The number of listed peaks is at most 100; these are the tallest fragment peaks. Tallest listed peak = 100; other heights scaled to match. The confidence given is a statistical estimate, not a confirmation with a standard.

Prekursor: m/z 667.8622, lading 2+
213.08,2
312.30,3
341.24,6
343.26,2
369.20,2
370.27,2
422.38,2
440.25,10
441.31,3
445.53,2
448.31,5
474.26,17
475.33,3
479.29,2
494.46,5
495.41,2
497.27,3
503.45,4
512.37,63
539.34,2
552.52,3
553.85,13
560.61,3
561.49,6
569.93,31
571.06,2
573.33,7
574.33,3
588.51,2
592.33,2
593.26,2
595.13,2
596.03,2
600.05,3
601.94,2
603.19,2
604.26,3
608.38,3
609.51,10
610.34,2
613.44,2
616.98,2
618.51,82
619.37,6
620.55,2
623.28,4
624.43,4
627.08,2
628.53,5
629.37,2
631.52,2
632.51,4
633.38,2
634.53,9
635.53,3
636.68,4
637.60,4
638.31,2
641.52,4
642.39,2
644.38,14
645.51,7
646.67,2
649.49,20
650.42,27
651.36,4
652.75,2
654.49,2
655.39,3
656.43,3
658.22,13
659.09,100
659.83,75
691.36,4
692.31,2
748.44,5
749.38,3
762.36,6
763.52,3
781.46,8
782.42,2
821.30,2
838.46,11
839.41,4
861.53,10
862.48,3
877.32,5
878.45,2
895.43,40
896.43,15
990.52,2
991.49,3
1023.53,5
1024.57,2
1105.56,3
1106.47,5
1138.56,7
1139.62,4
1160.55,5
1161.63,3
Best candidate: VPDKGGHAVGLER
Probability correct: 99%
Modifications: none | Elemental formula: C57H95N19O18 | Calculated mass: 1333.7102 Da | Share of listed intensity explained: 68% | Bond coverage: 10 of 12 | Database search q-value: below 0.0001 | From protein: Cytochrome c oxidase subunit 5B, mitochondrial (CGI_10019936, K1PZT2) | Taxon: Magallana gigas | Precursor neutral mass: 1333.710 Da
Peaks accounted for: 474.26 = y4; 573.33 = y5; 644.38 = y6; 781.46 = y7; 838.46 = y8; 895.43 = y9; 1023.53 = y10; 512.37 = y10++; 1138.56 = y11; 569.93 = y11++; 618.51 = y12++; 440.25 = b4; 497.27 = b5; 691.36 = b7; 762.36 = b8; 861.53 = b9; 1160.55 = b12; 609.51 = y12-H2O++; 479.29 = b5-H2O; 659.09 = precursor-H2O++; 659.83 = precursor-NH3++; 441.31 = b4 isotope; 475.33 = y4 isotope; 574.33 = y5 isotope; 645.51 = y6 isotope; 692.31 = b7 isotope; 763.52 = b8 isotope; 782.42 = y7 isotope; 839.41 = y8 isotope; 862.48 = b9 isotope; 896.43 = y9 isotope; 1024.57 = y10 isotope; 1139.62 = y11 isotope; 1161.63 = b12 isotope

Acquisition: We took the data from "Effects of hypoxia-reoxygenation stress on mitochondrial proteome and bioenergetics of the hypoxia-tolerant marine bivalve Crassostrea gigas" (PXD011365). The sample under study is from Magallana gigas. Conditions of this sample: material: gill mitochondria; extract: phosphoprotein-enriched mitochondrial proteins. The protease here was trypsin. Frag. method: CID. Expect fragment mass errors of up to 0.5 m/z.